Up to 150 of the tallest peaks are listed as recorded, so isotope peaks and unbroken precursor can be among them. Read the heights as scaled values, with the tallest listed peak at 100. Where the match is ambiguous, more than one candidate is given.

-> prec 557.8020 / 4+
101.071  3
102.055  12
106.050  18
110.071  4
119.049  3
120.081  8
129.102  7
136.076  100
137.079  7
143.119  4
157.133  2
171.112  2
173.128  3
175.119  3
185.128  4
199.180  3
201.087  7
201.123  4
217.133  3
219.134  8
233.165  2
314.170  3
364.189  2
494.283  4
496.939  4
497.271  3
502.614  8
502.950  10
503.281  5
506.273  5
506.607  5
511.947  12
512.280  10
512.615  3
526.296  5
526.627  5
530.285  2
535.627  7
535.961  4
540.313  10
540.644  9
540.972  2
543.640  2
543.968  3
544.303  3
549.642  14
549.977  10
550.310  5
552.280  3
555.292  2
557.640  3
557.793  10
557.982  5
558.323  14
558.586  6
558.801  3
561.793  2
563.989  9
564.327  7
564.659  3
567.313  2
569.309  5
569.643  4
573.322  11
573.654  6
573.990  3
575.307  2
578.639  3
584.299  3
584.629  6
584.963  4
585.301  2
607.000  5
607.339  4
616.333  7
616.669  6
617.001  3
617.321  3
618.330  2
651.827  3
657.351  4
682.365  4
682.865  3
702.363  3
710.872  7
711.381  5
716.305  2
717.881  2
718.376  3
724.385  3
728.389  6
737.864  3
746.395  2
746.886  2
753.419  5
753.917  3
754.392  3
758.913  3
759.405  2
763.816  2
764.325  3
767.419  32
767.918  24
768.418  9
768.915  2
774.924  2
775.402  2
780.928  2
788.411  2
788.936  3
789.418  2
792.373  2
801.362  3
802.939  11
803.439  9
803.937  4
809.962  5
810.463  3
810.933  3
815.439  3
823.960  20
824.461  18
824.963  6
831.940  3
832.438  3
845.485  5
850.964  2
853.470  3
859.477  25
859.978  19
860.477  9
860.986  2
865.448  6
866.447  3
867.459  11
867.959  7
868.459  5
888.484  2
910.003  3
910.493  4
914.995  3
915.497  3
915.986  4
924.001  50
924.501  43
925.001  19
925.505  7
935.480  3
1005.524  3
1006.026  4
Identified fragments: 101.071 immonium Q | 102.055 immonium E | 106.050 y1 | 110.071 immonium H | 136.076 immonium Y | 137.079 immonium Y iso1 | 143.119 int. GL-CO | 157.133 int. LA-CO | 171.112 int. GL | 185.128 int. LA | 201.087 int. AE | 201.123 y2-H2O | 219.134 y2 | 314.170 int. LAE | 364.189 y3-H2O | 494.283 b4 | 511.947 b13^3+ | 512.280 b13^3+ iso1 | 512.615 b13^3+ iso2 | 549.642 b14^3+ | 549.977 b14^3+ iso1 | 550.310 b14^3+ iso2 | 561.793 b9^2+ | 573.322 b15^3+ | 573.654 b15^3+ iso1 | 573.990 b15^3+ iso2 | 616.333 b16^3+ | 616.669 b16^3+ iso1 | 617.001 b16^3+ iso2 | 657.351 b5 | 682.365 b11^2+ | 682.865 b11^2+ iso1 | 702.363 b12-NH3^2+ | 710.872 b12^2+ | 728.389 b6 | 767.419 b13^2+ | 767.918 b13^2+ iso1 | 768.418 b13^2+ iso2 | 768.915 b13^2+ iso3 | 815.439 b14-NH3^2+ | 823.960 b14^2+ | 824.461 b14^2+ iso1 | 824.963 b14^2+ iso2 | 850.964 b15-NH3^2+ | 859.477 b15^2+ | 859.978 b15^2+ iso1 | 860.477 b15^2+ iso2 | 860.986 b15^2+ iso3 | 865.448 b7 | 866.447 b7 iso1 | 914.995 b16-H2O^2+ | 915.497 b16-H2O^2+ iso1 | 924.001 b16^2+ | 924.501 b16^2+ iso1 | 925.001 b16^2+ iso2 | 925.505 b16^2+ iso3 | 1005.524 b17^2+ | 1006.026 b17^2+ iso1
Best candidate: SRLHYAHKELQGLLAEYLS
Conf.: almost certain, 99%
Close rivals: nothing close
Modified residues: none
Chemical formula: C101H158N28O29
Theoretical neutral mass: 2227.1750 Da
Explained intensity: 62%
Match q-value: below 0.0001
Protein: RNA polymerase, sigma-24 subunit, ECF subfamily (Amuc_0459, B2UNI5)
Neutral mass: 2227.179 Da
Order taken from the database: S1-H4, K8-E9, L10-Q11

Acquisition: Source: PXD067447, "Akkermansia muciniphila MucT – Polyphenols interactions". The origin of the sample is Akkermansia muciniphila ATCC BAA-835. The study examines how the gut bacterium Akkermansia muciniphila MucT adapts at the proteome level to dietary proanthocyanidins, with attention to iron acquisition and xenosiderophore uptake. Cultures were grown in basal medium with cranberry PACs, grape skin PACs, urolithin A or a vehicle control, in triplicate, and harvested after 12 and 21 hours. Conditions of this sample: strain: MucT (ATCC BAA-835); material: cells; medium: basal medium; treatment: vehicle control; time: 21 h. Proteins were cut into peptides with trypsin. Instrument = Orbitrap Exploris 480; fragmentation = HCD.